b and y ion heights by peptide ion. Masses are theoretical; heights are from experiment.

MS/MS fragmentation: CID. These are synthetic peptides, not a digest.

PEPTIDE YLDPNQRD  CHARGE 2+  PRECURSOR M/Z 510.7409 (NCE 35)
277.15/34 b2
290.15/1 y2
315.15/3 y5(2+)
372.67/17 y6(2+)
392.18/46 b3
429.21/1 y7(2+)
444.22/10 b7(2+)
489.23/1 b4
532.25/2 y4
629.30/69 y5
731.34/1 b6
744.33/100 y6
857.41/2 y7

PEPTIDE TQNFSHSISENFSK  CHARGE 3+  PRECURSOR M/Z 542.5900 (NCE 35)
230.11/11 b2
344.16/6 b3
356.17/2 y6(2+)
358.16/2 b6(2+)
381.21/1 y3
401.68/2 b7(2+)
412.71/1 y7(2+)
458.22/4 b8(2+)
495.26/4 y4
501.74/1 b9(2+)
524.76/11 y9(2+)
568.27/7 y10(2+)
623.28/1 b11(2+)
624.30/1 y5
641.81/10 y11(2+)
698.83/100 y12(2+)
711.33/15 y6
762.86/4 y13(2+)
824.41/2 y7
911.45/3 y8

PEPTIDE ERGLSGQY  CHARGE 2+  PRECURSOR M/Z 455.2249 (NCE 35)
182.08/67 y1
228.63/9 b4(2+)
286.15/6 b2
300.66/2 b6(2+)
310.14/6 y2
343.17/4 b3
364.69/20 b7(2+)
367.16/12 y3
390.70/2 y7(2+)
543.29/16 b5
600.31/8 b6
624.30/6 y6
728.37/100 b7

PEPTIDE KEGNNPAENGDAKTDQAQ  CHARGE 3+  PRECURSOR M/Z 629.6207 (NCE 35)
218.11/4 y2
356.17/2 b7(2+)
420.70/3 b8(2+)
461.20/2 y4
467.22/1 y9(2+)
477.72/1 b9(2+)
506.23/5 b10(2+)
524.24/4 y10(2+)
543.25/4 b5
562.25/6 y5
563.74/11 b11(2+)
588.76/4 y11(2+)
599.26/7 b12(2+)
663.31/7 b13(2+)
672.80/4 y13(2+)
690.34/7 y6
711.34/4 b7
713.83/4 b14(2+)
729.83/1 y14(2+)
761.38/7 y7
771.34/5 b15(2+)
835.37/38 b16(2+)
840.38/6 b8
870.89/100 b17(2+)
876.41/4 y8
933.43/2 y9
954.43/1 b9
1047.47/1 y10

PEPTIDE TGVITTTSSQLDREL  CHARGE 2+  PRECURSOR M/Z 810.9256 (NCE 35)
258.14/7 b3
371.23/6 b4
417.25/12 y3
472.28/6 b5
532.27/21 y4
573.32/4 b6
575.29/1 y10(2+)
625.81/1 y11(2+)
645.36/18 y5
674.37/5 b7
680.86/25 b13(2+)
682.36/11 y12(2+)
731.89/12 y13(2+)
745.38/100 b14(2+)
761.40/4 b8
773.42/9 y6
848.44/2 b9
860.45/22 y7
947.48/30 y8
976.49/8 b10
1048.53/25 y9
1089.58/12 b11
1149.57/27 y10
1204.61/10 b12
1250.62/37 y11
1360.71/11 b13
1363.71/7 y12

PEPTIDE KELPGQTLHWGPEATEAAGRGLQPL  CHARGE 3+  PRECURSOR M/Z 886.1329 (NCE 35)
371.23/4 b3
502.78/2 b9(2+)
595.82/2 b10(2+)
624.33/4 b11(2+)
683.42/1 y6
705.37/1 y14(2+)
737.38/4 b13(2+)
740.44/8 y7
754.41/1 b7
772.90/8 b14(2+)
811.48/10 y8
823.42/4 b15(2+)
826.92/4 y16(2+)
867.49/3 b8
895.45/2 y17(2+)
923.46/7 b17(2+)
958.98/11 b18(2+)
987.49/2 b19(2+)
1002.52/2 y19(2+)
1004.55/8 b9
1011.56/4 y10
1065.54/3 b20(2+)
1066.55/6 y20(2+)
1095.06/2 y21(2+)
1112.61/5 y11
1143.58/35 y22(2+)
1150.59/23 b22(2+)
1183.64/3 y12
1190.63/3 b10
1200.13/9 y23(2+)
1214.62/100 b23(2+)
1247.65/2 b11
1264.65/8 y24(2+)
1409.74/2 y14
1466.76/4 y15

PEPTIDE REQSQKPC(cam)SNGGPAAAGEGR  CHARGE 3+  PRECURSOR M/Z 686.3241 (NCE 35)
232.14/19 y2
286.15/5 b2
361.18/2 y3
364.69/4 y8(2+)
393.20/1 y9(2+)
414.21/11 b3
418.20/13 y4
427.73/7 b7(2+)
489.24/27 y5
501.24/5 b4
507.74/4 b8(2+)
551.26/8 b9(2+)
560.28/28 y6
602.26/5 y13(2+)
608.28/16 b10(2+)
629.30/44 b5
631.32/16 y7
636.79/9 b11(2+)
650.79/100 y14(2+)
665.30/13 b12(2+)
713.83/3 b13(2+)
714.84/12 y15(2+)
728.37/59 y8
749.35/4 b14(2+)
757.40/89 b6
785.39/38 y9
822.38/2 y17(2+)
842.41/43 y10
848.89/3 b17(2+)
854.45/2 b7
886.41/2 y18(2+)
913.42/41 b18(2+)
941.93/2 b19(2+)
950.93/6 y19(2+)
956.45/16 y11
1014.48/1 b8
1043.49/23 y12
1101.51/2 b9
1203.52/3 y13
1215.55/2 b10
1300.57/9 y14
1329.60/2 b12

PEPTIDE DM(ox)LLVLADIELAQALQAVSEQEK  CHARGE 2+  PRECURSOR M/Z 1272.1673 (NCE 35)
376.15/2 b3
404.21/7 y3
489.24/14 b4
533.26/9 y4
588.31/14 b5
615.82/7 y11(2+)
620.29/100 y5
651.34/7 y12(2+)
701.39/23 b6
707.88/9 y13(2+)
719.36/27 y6
772.43/25 b7
790.39/48 y7
886.46/9 y16(2+)
887.45/18 b8
918.45/48 y8
921.98/9 y17(2+)
978.52/16 y18(2+)
1000.54/27 b9
1028.05/23 y19(2+)
1031.54/55 y9
1084.59/27 y20(2+)
1102.57/66 y10
1129.58/43 b10
1141.14/43 y21(2+)
1214.65/32 y22(2+)
1230.63/82 y11
1242.67/57 b11
1301.67/50 y12
1313.70/23 b12
1414.75/20 y13
1441.76/11 b13
1512.80/39 b14
1543.80/27 y14
1625.88/14 b15
1656.88/7 y15
1753.94/14 b16
1771.91/16 y16
1824.98/9 b17
1842.94/5 y17
1924.05/20 b18
1956.03/7 y18

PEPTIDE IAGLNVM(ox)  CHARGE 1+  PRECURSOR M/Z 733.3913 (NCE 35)
242.15/3 b3
265.12/10 y2
355.23/4 b4
379.16/32 y3
469.28/35 b5
492.25/10 y4
549.27/37 y5
568.35/100 b6
620.31/5 y6